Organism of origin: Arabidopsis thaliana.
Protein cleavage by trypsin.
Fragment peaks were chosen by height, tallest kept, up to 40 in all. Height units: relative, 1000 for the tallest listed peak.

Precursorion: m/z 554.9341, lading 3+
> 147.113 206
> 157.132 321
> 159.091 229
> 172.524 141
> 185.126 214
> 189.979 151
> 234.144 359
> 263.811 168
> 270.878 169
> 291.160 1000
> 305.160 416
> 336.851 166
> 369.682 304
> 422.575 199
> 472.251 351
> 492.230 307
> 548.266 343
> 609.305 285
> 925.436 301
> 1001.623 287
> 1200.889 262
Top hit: RVESHESSSLWMSK (probable)
Modifications: none | Calculated monoisotopic mass: 1661.7832 Da | Mass error: -1.6 ppm | Matched intensity: 45% | Bond coverage: 5 of 13 | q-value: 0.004 | Taxon: Arabidopsis thaliana | Residues the ladder does not order: R1-S4, S7-M12
Fragment matches: 147.113 (y1); 159.091 (Imm-W); 234.144 (y2); 305.160 (b5++); 369.682 (b6++); 472.251 (b4); 548.266 (b10-NH3++); 609.305 (b5); 925.436 (y8)